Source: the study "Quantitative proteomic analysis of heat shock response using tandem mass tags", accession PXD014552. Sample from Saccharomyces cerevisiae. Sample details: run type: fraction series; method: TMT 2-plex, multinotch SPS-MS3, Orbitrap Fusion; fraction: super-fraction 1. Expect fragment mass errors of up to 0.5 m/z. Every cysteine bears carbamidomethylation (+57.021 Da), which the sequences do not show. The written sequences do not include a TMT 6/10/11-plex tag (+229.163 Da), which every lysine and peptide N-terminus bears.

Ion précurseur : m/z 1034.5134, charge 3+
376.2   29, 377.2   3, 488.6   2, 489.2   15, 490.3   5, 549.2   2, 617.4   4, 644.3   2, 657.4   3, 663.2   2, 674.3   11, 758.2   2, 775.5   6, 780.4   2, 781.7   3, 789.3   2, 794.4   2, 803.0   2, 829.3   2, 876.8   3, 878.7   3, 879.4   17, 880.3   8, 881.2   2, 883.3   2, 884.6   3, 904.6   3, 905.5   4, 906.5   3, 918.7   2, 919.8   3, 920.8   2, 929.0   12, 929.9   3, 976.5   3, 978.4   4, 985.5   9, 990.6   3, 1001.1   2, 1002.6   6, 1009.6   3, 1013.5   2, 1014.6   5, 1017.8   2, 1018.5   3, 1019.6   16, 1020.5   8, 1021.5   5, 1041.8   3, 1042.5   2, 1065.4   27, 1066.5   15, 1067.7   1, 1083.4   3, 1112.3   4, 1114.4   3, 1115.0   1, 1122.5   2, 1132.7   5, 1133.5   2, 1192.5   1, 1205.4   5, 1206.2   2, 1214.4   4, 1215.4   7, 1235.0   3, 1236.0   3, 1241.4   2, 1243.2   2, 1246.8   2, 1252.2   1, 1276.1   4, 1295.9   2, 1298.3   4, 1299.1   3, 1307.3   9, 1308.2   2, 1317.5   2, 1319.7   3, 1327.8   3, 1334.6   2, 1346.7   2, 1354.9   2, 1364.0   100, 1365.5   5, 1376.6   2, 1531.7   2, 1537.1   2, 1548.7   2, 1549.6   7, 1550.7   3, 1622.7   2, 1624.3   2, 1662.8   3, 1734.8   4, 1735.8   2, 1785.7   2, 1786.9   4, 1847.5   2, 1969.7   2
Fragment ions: 376.2 -> y1, 489.2 -> y2, 617.4 -> y3, 674.3 -> y4, 775.5 -> y5, 904.6 -> y6, 1019.6 -> y7, 1132.7 -> y8, 990.6 -> y16^2, 780.4 -> b4, 879.4 -> b5, 1065.4 -> b6, 1122.5 -> b7, 1334.6 -> b9, 1622.7 -> b12, 1785.7 -> b13, 929.0 -> b14^2, 985.5 -> b15^2, 1243.2 -> b20^2, 1307.3 -> b21^2, 1364.0 -> b22^2, 657.4 -> y4-NH3, 1662.8 -> y13-H2O, 976.5 -> b15-H2O^2, 377.2 -> y1 iso1, 880.3 -> b5 iso1, 1020.5 -> y7 iso1, 1066.5 -> b6 iso1
Call: CQDFVWGPDSNSYALIDETGQIK - almost certain
Modifications: only the fixed ones
Chemical formula: C132[13C]8H211N31[15N]2O44S
Calculated monoisotopic mass: 3100.5217 Da
Error: -1.1 ppm
Intensity explained: 61%
Cleavages seen: 16 of 22
Source protein: Coatomer subunit beta' (SEC27, P41811)
Position in protein: 395-417
Organism: Saccharomyces cerevisiae
Measured neutral mass: 3100.518 Da
Order not shown by the fragments: C1-F4, P8-D9, S10-S12